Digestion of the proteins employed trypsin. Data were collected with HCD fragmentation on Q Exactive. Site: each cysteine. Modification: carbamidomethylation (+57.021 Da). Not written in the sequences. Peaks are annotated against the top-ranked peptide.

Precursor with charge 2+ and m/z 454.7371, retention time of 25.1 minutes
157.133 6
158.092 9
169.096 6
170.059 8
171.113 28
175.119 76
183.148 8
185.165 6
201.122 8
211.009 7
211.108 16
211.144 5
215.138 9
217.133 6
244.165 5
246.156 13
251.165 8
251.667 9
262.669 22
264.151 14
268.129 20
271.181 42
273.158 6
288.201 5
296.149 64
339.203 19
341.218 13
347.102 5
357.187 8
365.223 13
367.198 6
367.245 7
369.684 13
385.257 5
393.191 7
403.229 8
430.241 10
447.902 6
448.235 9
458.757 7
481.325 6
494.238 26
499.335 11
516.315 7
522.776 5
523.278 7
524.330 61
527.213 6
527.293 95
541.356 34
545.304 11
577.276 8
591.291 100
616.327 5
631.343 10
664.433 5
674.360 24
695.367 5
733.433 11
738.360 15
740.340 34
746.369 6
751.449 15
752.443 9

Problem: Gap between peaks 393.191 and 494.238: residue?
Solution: gap=101.047; residue=threonine (T); residue mass=101.048

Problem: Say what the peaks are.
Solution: [(175.119, "y1 +R"), (246.156, "y2 +A"), (393.191, "y3 +M(+15.99)"), (494.238, "y4 +T"), (591.291, "y5 +P"), (296.149, "y5^2+"), (738.360, "y6 +F"), (369.684, "y6^2+"), (171.113, "b2 +GL"), (158.092, "y1-NH3"), (430.241, "y4-CH4SO"), (527.293, "y5-CH4SO"), (264.151, "y5-CH4SO^2+"), (674.360, "y6-CH4SO")]

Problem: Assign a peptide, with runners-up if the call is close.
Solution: GLFPTM(+15.99)AR
Confidence in the match: very high
Other candidates: n/a

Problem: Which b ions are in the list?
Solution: b2.

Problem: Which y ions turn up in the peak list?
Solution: y1, y2, y3, y4, y5 and y6.

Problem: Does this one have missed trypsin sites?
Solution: Missed sites: 0.